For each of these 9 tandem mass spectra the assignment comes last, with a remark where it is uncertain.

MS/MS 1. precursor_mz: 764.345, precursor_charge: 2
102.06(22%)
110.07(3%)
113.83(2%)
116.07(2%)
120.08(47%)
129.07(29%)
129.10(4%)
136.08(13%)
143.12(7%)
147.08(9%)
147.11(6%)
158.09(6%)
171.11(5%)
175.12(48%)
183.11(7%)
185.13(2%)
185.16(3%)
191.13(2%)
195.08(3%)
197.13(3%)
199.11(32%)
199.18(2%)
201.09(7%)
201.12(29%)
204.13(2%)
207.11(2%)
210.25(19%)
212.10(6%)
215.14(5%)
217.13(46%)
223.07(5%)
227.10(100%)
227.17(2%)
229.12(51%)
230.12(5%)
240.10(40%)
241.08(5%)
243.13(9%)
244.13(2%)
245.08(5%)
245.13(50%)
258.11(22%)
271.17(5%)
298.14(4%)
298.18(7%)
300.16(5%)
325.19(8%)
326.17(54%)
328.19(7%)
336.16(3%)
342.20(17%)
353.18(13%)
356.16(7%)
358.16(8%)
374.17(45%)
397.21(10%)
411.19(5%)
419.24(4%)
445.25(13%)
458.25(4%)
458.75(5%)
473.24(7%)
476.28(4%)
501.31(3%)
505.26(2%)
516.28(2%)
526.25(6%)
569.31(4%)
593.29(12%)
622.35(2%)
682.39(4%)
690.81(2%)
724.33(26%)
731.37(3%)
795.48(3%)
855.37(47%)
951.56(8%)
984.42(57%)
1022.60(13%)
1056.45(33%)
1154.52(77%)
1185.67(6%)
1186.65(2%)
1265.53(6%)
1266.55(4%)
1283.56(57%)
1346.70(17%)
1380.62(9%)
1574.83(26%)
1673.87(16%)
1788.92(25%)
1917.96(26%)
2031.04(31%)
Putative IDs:
1) FPEVAEMMC[+71.0371]MIR | 90%
Protein: DNA-binding transcriptional repressor ScoC (hpr, P11065)
Neutral mass: 1526.675 Da
Annotation: {"y1": 175.12, "y3": 419.24, "y4": 593.29, "y5": 724.33, "y6": 855.37, "y7": 984.42, "y9": 1154.52, "y10": 1283.56, "y11": 1380.62, "y11^2": 690.81, "b2": 245.13, "b3": 374.17, "b4": 473.24, "y1-NH3": 158.09, "y2-NH3": 271.17, "b3-H2O": 356.16, "a2": 217.13, "int EVA": 300.16, "int PEV": 326.17, "int PEVA": 397.21, "int PEVAE": 526.25, "imm E": 102.06, "imm F": 120.08}

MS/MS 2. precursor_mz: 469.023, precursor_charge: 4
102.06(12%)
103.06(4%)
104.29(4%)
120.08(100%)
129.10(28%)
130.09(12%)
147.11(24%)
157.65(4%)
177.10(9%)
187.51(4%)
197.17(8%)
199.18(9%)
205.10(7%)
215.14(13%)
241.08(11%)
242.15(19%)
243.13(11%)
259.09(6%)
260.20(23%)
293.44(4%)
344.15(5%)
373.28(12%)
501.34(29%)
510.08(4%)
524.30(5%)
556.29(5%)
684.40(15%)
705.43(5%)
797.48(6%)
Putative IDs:
1) KIVLDDLIEEGFGALIK | 90%
Formula: C87H145N19O26
Bonds covered: 7 of 16
Protein: (R,R)-butanediol dehydrogenase (bdhA, O34788)
Neutral mass: 1872.063 Da
Order not fixed by the main ion series: K1-D6, I8-E10, G11-F12, G13-A14
Annotation: {"y1": 147.11, "y2": 260.20, "y3": 373.28, "y5": 501.34, "y7": 705.43, "b6": 684.40, "b7": 797.48, "y1-H2O": 129.10, "y1-NH3": 130.09, "int GF-CO": 177.10, "int GF": 205.10, "int IE-CO": 215.14, "int EE-H2O": 241.08, "int GAL": 242.15, "int IE": 243.13, "int EE": 259.09, "imm E": 102.06, "imm F": 120.08}

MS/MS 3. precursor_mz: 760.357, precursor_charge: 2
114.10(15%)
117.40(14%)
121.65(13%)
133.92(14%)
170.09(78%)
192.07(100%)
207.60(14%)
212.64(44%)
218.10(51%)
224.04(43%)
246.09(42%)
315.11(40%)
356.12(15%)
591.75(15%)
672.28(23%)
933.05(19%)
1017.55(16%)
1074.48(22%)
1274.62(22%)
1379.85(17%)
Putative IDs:
1) MNHQFSSLERDR | 60%
Neutral mass: 1518.699 Da
Annotation: {"y10": 1274.62, "b2": 246.09, "b9": 1074.48, "a2": 218.10}

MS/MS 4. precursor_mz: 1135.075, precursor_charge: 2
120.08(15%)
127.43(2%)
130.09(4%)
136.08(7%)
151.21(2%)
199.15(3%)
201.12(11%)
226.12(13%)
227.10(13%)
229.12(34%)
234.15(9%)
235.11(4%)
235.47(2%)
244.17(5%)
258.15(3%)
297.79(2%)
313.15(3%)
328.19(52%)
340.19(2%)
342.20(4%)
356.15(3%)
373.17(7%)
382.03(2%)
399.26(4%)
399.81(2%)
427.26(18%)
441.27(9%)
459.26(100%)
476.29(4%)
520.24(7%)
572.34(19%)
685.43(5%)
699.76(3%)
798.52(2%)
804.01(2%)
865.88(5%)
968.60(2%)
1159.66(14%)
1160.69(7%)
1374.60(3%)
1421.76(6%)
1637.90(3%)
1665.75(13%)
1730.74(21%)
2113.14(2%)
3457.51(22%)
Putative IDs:
1) LDFSGLDTSC[+71.0371]PYTLLLPQSK | 90%
Protein: Uncharacterized aromatic compound monooxygenase YhjG (yhjG, O07561)
Neutral mass: 2268.135 Da
Annotation: {"y2": 234.15, "y4": 459.26, "y5": 572.34, "y6": 685.43, "y10": 1159.66, "b2": 229.12, "b5": 520.24, "y1-NH3": 130.09, "a2": 201.12, "int PQ": 226.12, "int FS": 235.11, "int SGL": 258.15, "int PQS": 313.15, "int SGLD": 373.17, "imm F": 120.08, "imm Y": 136.08}

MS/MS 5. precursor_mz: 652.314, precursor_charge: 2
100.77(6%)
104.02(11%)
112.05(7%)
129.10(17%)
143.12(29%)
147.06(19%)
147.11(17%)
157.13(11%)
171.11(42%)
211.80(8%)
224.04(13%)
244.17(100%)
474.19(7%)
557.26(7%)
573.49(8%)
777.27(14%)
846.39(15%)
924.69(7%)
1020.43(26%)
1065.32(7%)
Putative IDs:
1) VAIC[+71.0371]EQTEDPK | 90%
Protein: DNA mismatch repair protein MutS (mutS, P49849)
Neutral mass: 1302.613 Da
Annotation: {"y1": 147.11, "y2": 244.17, "y7": 846.39, "y8": 1020.43, "b2": 171.11, "y1-H2O": 129.10, "a2": 143.12, "int QTED": 474.19}

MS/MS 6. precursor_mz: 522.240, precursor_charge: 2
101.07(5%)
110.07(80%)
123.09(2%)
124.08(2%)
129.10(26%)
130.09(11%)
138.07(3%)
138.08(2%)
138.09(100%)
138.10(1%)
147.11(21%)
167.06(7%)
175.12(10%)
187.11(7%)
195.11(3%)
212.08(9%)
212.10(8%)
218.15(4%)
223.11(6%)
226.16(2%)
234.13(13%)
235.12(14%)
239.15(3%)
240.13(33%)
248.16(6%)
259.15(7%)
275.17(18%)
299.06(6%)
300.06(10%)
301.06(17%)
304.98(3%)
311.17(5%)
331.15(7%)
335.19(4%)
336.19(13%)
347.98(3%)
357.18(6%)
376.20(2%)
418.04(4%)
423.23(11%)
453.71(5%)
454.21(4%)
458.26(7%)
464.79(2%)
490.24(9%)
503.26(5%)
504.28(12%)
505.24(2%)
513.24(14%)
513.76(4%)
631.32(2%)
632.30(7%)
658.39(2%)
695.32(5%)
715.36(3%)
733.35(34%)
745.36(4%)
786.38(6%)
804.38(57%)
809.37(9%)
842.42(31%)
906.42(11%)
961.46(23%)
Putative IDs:
1) HPNWSM[Oxidation]GAK | 99%
Formula: C45H66N14O13S
Bonds covered: 6 of 8
Protein: 1-deoxy-D-xylulose 5-phosphate reductoisomerase (dxr, O31753)
Neutral mass: 1042.465 Da
Order not fixed by the main ion series: W4-M6
Annotation: {"y1": 147.11, "y2": 218.15, "y3": 275.17, "y6": 695.32, "y7": 809.37, "y8": 906.42, "y8^2": 453.71, "b2": 235.12, "y1-H2O": 129.10, "y1-NH3": 130.09, "y7-CH4SO": 745.36, "y8-CH4SO": 842.42, "b3-H2O": 331.15, "parent-CH4SO^2": 490.24, "parent-H2O^2": 513.24, "imm H": 110.07}

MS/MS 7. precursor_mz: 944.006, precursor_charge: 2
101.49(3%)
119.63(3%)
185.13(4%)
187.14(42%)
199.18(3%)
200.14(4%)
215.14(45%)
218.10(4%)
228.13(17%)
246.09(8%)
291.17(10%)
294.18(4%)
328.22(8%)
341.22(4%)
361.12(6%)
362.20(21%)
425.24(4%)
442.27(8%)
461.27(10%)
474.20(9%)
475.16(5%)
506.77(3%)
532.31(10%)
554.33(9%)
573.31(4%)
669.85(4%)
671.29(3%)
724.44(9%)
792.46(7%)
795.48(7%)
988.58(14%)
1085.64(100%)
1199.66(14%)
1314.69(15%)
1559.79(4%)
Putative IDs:
1) TLLNMDNPPVFLAVASGK | 99%
Formula: C85H139N21O25S
Bonds covered: 12 of 17
Protein: Iron-sulfur cluster carrier protein (salA, P50863)
Neutral mass: 1885.997 Da
Order not fixed by the main ion series: T1-L2, P9-V10, F11-L12, S16-K18
Annotation: {"y3": 291.17, "y4": 362.20, "y5": 461.27, "y6": 532.31, "y8": 792.46, "y10": 988.58, "y11": 1085.64, "y12": 1199.66, "y13": 1314.69, "y15": 1559.79, "b2": 215.14, "b3": 328.22, "b4": 442.27, "b5": 573.31, "b4-NH3": 425.24, "a2": 187.14, "int LA": 185.13, "int LN-CO": 200.14, "int NM-CO": 218.10, "int LN": 228.13, "int NM": 246.09, "int PPV": 294.18, "int LLN": 341.22, "int NMD": 361.12, "int LNMD": 474.20, "int NMDN": 475.16, "int PPVFL": 554.33}

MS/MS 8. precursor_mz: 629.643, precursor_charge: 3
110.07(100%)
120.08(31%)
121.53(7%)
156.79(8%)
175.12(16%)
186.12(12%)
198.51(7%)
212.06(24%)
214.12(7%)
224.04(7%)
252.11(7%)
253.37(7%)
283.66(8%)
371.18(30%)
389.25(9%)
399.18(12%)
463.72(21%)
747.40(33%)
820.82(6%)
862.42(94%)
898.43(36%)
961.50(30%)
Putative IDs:
1) FGGHFVSGHVDGTAEITR | 90%
Formula: C83H123N25O26
Bonds covered: 6 of 17
Protein: Riboflavin synthase (ribE, P16440)
Neutral mass: 1885.907 Da
Order not fixed by the main ion series: F1-H4, F5-H9, G12-E15, I16-T17
Annotation: {"y1": 175.12, "y3": 389.25, "y7": 747.40, "y8": 862.42, "y9": 961.50, "b4": 399.18, "b9^2": 463.72, "y3-H2O^2": 186.12, "a4": 371.18, "int GGH": 252.11, "imm H": 110.07, "imm F": 120.08}

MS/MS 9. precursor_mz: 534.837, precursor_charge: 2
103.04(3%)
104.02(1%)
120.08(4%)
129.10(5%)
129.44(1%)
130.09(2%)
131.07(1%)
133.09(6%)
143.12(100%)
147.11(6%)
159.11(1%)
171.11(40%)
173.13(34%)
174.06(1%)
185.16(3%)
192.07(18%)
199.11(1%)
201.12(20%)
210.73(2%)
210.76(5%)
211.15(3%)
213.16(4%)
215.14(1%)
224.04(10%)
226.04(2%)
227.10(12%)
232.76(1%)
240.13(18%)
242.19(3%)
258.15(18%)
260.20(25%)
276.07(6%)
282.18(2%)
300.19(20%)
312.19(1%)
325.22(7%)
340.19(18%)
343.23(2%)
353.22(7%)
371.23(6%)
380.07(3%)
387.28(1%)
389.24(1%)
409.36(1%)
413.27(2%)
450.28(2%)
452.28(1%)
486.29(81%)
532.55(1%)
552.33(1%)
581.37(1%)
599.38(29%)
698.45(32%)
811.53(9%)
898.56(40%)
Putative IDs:
1) AVSLVLPELK | 99%
Formula: C50H89N11O14
Bonds covered: 8 of 9
Protein: Glyceraldehyde-3-phosphate dehydrogenase 1 (gapA, P09124)
Neutral mass: 1067.659 Da
Order not fixed by the main ion series: A1-V2
Annotation: {"y1": 147.11, "y2": 260.20, "y3": 389.24, "y4": 486.29, "y5": 599.38, "y5^2": 300.19, "y6": 698.45, "y7": 811.53, "y8": 898.56, "b2": 171.11, "b3": 258.15, "b4": 371.23, "y1-H2O": 129.10, "y1-NH3": 130.09, "y2-H2O": 242.19, "y5-H2O": 581.37, "b3-H2O": 240.13, "b4-H2O": 353.22, "a2": 143.12, "a4": 343.23, "int SL-CO": 173.13, "int LV-CO": 185.16, "int SL": 201.12, "int LP": 211.15, "int LV": 213.16, "int PE": 227.10, "int LPE": 340.19}

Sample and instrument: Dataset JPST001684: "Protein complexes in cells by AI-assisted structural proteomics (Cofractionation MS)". Biological source: Bacillus subtilis subsp. subtilis str. 168. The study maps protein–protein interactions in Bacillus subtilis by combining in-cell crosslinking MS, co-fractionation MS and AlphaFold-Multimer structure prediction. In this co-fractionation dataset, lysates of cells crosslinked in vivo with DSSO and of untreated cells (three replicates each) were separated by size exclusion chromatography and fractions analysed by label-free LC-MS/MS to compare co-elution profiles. Enzyme: trypsin. Note that the instrument was Q Exactive.